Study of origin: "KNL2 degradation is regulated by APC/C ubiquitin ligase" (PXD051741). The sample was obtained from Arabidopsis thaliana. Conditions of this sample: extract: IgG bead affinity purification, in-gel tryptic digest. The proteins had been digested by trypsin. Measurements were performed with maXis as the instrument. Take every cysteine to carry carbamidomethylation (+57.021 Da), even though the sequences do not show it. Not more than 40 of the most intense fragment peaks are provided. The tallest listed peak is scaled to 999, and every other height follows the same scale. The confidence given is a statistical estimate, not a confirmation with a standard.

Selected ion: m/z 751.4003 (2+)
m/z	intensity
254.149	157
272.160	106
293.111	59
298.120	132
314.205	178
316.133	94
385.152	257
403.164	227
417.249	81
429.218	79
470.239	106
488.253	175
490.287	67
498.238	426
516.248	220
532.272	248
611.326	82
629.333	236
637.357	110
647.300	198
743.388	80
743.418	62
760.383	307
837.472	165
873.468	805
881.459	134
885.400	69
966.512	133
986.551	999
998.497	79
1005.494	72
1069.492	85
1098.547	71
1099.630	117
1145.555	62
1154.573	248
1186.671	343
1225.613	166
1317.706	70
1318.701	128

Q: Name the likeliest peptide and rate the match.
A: SPMSIIILDDIER
Certainty: 99%
Competing matches: none

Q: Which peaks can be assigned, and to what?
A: 986.551 y8, 873.468 y7, 498.238 b5-H2O, 1186.671 y10, 760.383 y6, 385.152 b4-H2O, 532.272 y4, 629.333 b6, 403.164 b4, 516.248 b5, 647.300 y5, 314.205 int(SII), 488.253 a5, 298.120 b3-H2O, 1099.630 y9, 316.133 b3, 611.326 b6-H2O, 417.249 y3, 429.218 int(PMSI), 1317.706 y11

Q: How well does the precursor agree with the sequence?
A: The theoretical m/z is 751.4002, which gives an error of +0.2 ppm.

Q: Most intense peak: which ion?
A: The annotation at m/z 986.551 is y8, which stands for the last 8 residues (IILDDIER), charge 1+.